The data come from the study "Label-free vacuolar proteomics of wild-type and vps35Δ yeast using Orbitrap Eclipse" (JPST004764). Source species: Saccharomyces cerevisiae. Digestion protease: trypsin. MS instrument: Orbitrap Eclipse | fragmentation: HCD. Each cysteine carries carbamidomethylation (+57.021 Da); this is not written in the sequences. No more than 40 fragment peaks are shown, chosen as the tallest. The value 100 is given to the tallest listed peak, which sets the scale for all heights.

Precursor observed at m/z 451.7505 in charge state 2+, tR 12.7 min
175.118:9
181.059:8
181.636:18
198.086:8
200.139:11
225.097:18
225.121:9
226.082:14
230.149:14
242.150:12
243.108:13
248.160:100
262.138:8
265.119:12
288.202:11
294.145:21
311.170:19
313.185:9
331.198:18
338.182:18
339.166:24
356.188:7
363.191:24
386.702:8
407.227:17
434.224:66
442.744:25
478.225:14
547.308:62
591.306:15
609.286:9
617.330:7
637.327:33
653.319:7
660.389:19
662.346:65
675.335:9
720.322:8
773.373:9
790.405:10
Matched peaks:
ion	m/z
y2	248.16
y3	363.19
y4	434.22
y5	547.31
y6	660.39
b2	243.11
b3	356.19
y2-H2O	230.15
b2-H2O	225.10
b2-NH3	226.08
b3-H2O	338.18
b3-NH3	339.17
b6-H2O	637.33
precursor-H2O++	442.74
Top hit: QNIIADTK - almost certain
Formula: C38H67N11O14 | Monoisotopic mass: 901.4869 Da | Precursor error: -0.5 ppm | Share of listed intensity explained: 55% | Bonds covered: 5 of 7 | Organism: Saccharomyces cerevisiae | Order not fixed by the main ion series: Q1-N2, T7-K8